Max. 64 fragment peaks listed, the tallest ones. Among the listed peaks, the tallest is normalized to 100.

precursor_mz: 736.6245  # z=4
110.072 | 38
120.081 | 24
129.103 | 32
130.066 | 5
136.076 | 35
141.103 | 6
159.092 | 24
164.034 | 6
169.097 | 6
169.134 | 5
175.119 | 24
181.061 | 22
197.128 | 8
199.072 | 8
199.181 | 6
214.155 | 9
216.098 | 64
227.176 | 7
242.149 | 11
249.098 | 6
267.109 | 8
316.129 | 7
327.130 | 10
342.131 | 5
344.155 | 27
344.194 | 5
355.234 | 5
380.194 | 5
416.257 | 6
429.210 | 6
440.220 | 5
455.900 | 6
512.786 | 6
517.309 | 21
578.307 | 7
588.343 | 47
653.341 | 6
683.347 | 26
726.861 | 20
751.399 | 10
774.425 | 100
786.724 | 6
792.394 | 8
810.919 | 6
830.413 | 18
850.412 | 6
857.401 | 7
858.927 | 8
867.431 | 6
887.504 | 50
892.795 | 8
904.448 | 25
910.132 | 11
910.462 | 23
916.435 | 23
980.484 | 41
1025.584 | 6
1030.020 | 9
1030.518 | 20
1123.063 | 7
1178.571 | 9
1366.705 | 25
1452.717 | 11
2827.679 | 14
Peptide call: SQQLIEWVKDTYSPDEHLWATLQR
Match confidence: high, 99%
Elemental formula: C133H199N35O41
Calculated monoisotopic mass: 2942.4563 Da
Precursor mass error: +4.3 ppm
Explained intensity: 74%
Bonds covered: 16 of 23
Protein match: Beta-1,3-galactosyl-O-glycosyl-glycoprotein beta-1,6-N-acetylglucosaminyltransferase 3 (GCNT3, O95395)
Location: 315-338
Order not shown by the fragments: S1-Q2, L4-E6, T11-Y12, P14-E16, L22-Q23
Annotated peaks: 175.119 = y1+; 416.257 = y3+; 517.309 = y4+; 588.343 = y5+; 774.425 = y6+; 887.504 = y7+; 512.786 = y8++; 683.347 = y11++; 455.900 = y11+++; 1452.717 = y12+; 726.861 = y12++; 858.927 = y14++; 916.435 = y15++; 980.484 = y16++; 1030.020 = y17++; 1123.063 = y18++; 867.431 = y21+++; 910.132 = y22+++; 216.098 = b2+; 344.155 = b3+; 1178.571 = b19++; 850.412 = y14-NH3++; 199.072 = b2-NH3+; 327.130 = b3-NH3+; 440.220 = b4-NH3+; 199.181 = internal LI-CO; 214.155 = internal QL-CO; 227.176 = internal LI; 242.149 = internal QL; 249.098 = internal EH-H2O; 267.109 = internal EH; 316.129 = internal EW; 342.131 = internal PDE; 355.234 = internal QLI; 380.194 = internal EHL; 429.210 = internal IEW; 110.072 = immonium H; 136.076 = immonium Y; 159.092 = immonium W; 910.462 = y22+++ isotope; 1030.518 = y17++ isotope

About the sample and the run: Organism(s): Homo sapiens. Digest: trypsin. Peptides were fragmented with HCD.